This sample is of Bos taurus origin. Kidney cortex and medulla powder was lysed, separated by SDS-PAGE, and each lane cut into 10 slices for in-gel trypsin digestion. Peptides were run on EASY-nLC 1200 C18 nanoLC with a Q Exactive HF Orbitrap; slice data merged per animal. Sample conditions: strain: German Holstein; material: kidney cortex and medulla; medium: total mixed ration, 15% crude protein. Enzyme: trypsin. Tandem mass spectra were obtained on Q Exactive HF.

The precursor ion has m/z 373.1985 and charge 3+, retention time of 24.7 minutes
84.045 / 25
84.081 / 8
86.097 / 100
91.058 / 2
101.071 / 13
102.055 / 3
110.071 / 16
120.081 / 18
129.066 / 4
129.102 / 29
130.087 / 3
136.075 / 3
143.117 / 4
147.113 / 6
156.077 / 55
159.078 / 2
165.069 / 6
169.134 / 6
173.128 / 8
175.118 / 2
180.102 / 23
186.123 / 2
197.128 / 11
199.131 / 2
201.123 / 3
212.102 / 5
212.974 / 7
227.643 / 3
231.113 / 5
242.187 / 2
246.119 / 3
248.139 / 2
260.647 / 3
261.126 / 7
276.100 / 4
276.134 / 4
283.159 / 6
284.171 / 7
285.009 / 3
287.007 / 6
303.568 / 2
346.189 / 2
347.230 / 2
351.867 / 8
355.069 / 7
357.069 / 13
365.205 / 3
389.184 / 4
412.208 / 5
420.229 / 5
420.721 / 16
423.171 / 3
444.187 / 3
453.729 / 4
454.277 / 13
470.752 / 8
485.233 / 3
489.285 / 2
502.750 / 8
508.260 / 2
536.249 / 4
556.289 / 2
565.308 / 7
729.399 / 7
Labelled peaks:
ion	m/z
y1 +H	156.077
y2 +K	284.171
y3^2 +L	199.131
y4 +G	454.277
y4^2	227.643
y6 +FQ	729.399
y6^2	365.205
y8^2 +M(ox)Q	502.750
b2 +LM(ox)	261.126
b3 +Q	389.184
b4 +F	536.249
y5-NH3	565.308
y5-NH3^2	283.159
y7-NH3^2	420.721
y8-CH4SO^2	470.752
b2-CH4SO	197.128
a4	508.260
parent-CH4SO^3	351.867
int. LK	242.187
int. QF-CO	248.139
int. M(ox)Q	276.100
int. QF	276.134
int. M(ox)QF	423.171
immonium Q-NH3	84.045
immonium K-NH3	84.081
immonium L/I	86.097
immonium Q	101.071
immonium H	110.071
immonium F	120.081
Potential peptides: {"LM(ox)QFQGLKH": 0.99}
Modified residues: oxidation on M2 | Elemental formula: C50H80N14O13S | Cleavages seen: 8 of 8 | Taxon: Bos taurus | Observed mass: 1116.574 Da | Termini: one end was not made by the enzyme